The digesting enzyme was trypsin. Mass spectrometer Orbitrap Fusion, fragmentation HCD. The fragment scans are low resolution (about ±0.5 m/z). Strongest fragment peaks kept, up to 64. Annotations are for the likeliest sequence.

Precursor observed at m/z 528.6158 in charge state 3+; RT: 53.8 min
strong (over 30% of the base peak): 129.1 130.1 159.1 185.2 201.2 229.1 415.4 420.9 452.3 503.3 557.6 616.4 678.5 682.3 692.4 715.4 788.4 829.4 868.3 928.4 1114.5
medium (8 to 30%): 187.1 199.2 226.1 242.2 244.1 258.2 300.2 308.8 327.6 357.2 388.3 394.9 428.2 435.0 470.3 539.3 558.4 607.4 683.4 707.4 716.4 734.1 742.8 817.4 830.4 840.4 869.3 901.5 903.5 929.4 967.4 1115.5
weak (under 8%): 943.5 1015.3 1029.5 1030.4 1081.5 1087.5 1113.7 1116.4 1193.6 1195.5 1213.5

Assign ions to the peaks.
m/z 692.4: y5
m/z 829.4: y6 +H
m/z 415.4: y6²⁺
m/z 928.4: y7 +V
m/z 1114.5: y8 +W
m/z 557.6: y8²⁺
m/z 1213.5: y9 +V
m/z 607.4: y9²⁺
m/z 678.5: y11²⁺ +AA
m/z 742.8: y12²⁺ +E
m/z 229.1: b2 +VE
m/z 300.2: b3 +A
m/z 470.3: b5 +AV
m/z 1195.5: y9-H2O
m/z 201.2: a2
m/z 159.1: immonium W
m/z 830.4: y6 13C
m/z 929.4: y7 13C
m/z 1115.5: y8 13C

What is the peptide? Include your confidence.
{"VEAAVWVHQERIF": "99%"}

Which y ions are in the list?
y5, y6, y7, y8, y9, y11 and y12.

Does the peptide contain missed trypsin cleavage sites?
missed=1; after R11.

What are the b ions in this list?
b2, b3 and b5.